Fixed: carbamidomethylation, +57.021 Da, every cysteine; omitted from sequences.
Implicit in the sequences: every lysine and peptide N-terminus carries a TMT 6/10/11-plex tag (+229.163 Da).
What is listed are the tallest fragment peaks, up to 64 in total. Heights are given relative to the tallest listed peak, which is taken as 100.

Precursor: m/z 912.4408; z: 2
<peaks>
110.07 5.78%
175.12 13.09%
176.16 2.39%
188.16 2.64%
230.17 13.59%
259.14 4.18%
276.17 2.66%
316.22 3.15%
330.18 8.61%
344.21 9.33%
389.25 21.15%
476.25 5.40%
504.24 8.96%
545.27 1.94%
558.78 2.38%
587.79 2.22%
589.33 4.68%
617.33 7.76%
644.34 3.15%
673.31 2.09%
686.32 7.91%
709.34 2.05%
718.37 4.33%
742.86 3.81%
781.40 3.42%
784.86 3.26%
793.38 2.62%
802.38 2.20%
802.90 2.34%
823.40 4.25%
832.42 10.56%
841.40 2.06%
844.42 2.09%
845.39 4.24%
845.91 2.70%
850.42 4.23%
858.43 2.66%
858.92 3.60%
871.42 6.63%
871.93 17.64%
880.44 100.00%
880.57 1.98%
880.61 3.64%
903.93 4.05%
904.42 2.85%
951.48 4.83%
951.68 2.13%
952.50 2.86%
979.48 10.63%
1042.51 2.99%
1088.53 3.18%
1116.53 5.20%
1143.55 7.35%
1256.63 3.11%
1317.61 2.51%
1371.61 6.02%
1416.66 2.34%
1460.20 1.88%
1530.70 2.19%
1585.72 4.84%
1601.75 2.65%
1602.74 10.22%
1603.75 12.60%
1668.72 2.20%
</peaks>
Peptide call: NCLTNFHGM[Oxidation]DLTR
P(correct): 0.99
Next best: none found
PTMs: oxidation on M9; Calculated mass: 1822.8657 Da; Protein: Small ribosomal subunit protein eS1 (RPS3A, A0A8V0XXX0); Protein positions: 95-107; Neutral mass: 1822.867 Da; Stretches of unproven order: G8-D10
Peaks accounted for:
<peaks>
110.07 5.78% imm H
175.12 13.09% y1
176.16 2.39% ?
188.16 2.64% ?
230.17 13.59% cleaved tag
259.14 4.18% y2-NH3
276.17 2.66% y2
316.22 3.15% a1
330.18 8.61% ?
344.21 9.33% b1
389.25 21.15% y3
476.25 5.40% a2
504.24 8.96% b2
545.27 1.94% ?
558.78 2.38% b7++
587.79 2.22% ?
589.33 4.68% a3
617.33 7.76% b3
644.34 3.15% y6-CH4SO
673.31 2.09% ?
686.32 7.91% ?
709.34 2.05% ?
718.37 4.33% b4
742.86 3.81% ?
781.40 3.42% y7-CH4SO
784.86 3.26% ?
793.38 2.62% ?
802.38 2.20% ?
802.90 2.34% ?
823.40 4.25% ?
832.42 10.56% b5
841.40 2.06% ?
844.42 2.09% ?
845.39 4.24% y7
845.91 2.70% ?
850.42 4.23% ?
858.43 2.66% ?
858.92 3.60% ?
871.42 6.63% ?
871.93 17.64% ?
880.44 100.00% p-CH4SO++
880.57 1.98% ?
880.61 3.64% ?
903.93 4.05% p-NH3++
904.42 2.85% ?
951.48 4.83% ?
951.68 2.13% ?
952.50 2.86% ?
979.48 10.63% b6
1042.51 2.99% y9-CH4SO
1088.53 3.18% ?
1116.53 5.20% b7
1143.55 7.35% y10-CH4SO
1256.63 3.11% ?
1317.61 2.51% ?
1371.61 6.02% ?
1416.66 2.34% y12-CH4SO
1460.20 1.88% ?
1530.70 2.19% b11-H2O
1585.72 4.84% ?
1601.75 2.65% ?
1602.74 10.22% ?
1603.75 12.60% ?
1668.72 2.20% ?
</peaks>

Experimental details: The sample material stems from Gallus gallus. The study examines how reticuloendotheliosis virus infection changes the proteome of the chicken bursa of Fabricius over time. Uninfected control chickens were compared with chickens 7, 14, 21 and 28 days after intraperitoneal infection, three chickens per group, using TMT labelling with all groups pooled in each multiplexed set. Digestion of the proteins employed trypsin. Acquisition details: instrument Q Exactive Plus, fragmentation HCD.